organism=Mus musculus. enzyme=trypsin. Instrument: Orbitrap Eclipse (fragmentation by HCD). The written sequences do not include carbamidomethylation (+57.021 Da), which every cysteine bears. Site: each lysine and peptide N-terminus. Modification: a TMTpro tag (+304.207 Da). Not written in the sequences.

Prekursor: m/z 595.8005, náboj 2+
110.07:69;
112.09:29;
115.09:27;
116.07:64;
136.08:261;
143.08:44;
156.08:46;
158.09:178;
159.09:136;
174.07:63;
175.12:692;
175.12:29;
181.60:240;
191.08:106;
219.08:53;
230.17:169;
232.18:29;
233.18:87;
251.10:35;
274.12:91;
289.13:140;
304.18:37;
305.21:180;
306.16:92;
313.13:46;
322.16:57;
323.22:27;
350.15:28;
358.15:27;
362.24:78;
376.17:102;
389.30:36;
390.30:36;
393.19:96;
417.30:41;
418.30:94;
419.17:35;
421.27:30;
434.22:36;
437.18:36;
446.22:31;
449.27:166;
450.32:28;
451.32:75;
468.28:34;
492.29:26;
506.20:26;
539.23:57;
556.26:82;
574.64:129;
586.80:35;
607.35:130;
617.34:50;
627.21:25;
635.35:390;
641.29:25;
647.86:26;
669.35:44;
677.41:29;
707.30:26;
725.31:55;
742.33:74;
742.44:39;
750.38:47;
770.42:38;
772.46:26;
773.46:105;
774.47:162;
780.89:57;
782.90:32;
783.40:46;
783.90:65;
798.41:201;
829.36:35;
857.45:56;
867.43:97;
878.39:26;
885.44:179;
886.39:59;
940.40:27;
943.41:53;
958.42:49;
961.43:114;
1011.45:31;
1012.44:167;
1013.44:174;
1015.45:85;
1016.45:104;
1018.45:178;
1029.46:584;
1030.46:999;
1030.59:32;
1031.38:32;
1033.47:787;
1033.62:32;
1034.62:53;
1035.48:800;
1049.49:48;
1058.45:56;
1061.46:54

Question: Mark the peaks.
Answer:
175.12	y1
306.16	y2
393.19	y3
556.26	y4
742.33	y5
829.36	y6
362.24	b1
449.27	b2
635.35	b3
798.41	b4
885.44	b5
158.09	y1-NH3
289.13	y2-NH3
376.17	y3-NH3
539.23	y4-NH3
725.31	y5-NH3
617.34	b3-H2O
867.43	b5-H2O
421.27	a2
607.35	a3
770.42	a4
857.45	a5
586.80	precursor-H2O(2+)
419.17	int SWY-H2O
437.18	int SWY
112.09	immonium R-NH3
136.08	immonium Y
159.09	immonium W
305.21	whole tag

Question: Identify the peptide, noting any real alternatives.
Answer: GSWYSMR, probability 99%

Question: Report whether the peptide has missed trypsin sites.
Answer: Count: 0.

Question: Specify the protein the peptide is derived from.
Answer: Fibrinogen beta chain (Fgb, Q8K0E8), residues 462 to 468.